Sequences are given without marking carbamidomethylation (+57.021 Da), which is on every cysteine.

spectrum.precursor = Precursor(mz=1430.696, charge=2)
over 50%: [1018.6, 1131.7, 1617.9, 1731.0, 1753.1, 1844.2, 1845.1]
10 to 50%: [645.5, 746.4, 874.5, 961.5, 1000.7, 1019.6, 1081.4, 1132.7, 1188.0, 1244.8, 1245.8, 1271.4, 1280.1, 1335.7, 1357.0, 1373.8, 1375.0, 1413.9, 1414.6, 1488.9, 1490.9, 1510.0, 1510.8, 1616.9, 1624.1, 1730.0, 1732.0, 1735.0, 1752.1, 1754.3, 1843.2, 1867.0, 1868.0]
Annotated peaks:
y7: 645.5
y8 +T: 746.4
y10 +GA: 874.5
y11 +S: 961.5
y12 +G: 1018.6
y13 +I: 1131.7
y14 +I: 1244.8
y16 +HQ: 1510.0
y18 +EI: 1752.1
y19 +D: 1867.0
y21++ +FF: 1081.4
y25++: 1280.1
b13: 1488.9
b14 +Q: 1616.9
b15 +I: 1730.0
b16 +I: 1843.2
y12-H2O: 1000.7
y18-NH3: 1735.0
y12 13C: 1019.6
y13 13C: 1132.7
b16 13C: 1844.2
Suggested sequence: SSQNAVLFFDEIHQIIGSGATGSDSGSK[+8.0142] [90%]
Cleavages seen: 13 of 27; Source protein: ATP-dependent Clp protease ATP-binding subunit ClpL (clpL, Q99R88); Taxon: Staphylococcus aureus; Order not shown by the fragments: S1-Q3, N4-L7, E11-I12, G19-A20, G22-K28

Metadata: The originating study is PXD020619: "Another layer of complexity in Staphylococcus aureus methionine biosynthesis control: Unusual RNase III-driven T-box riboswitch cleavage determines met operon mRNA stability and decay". Biological source: Staphylococcus aureus subsp. aureus str. Newman. Protease for the digest: trypsin. Fragmentation method: CID. Fragments were measured at unit resolution, so match them within 0.5 m/z.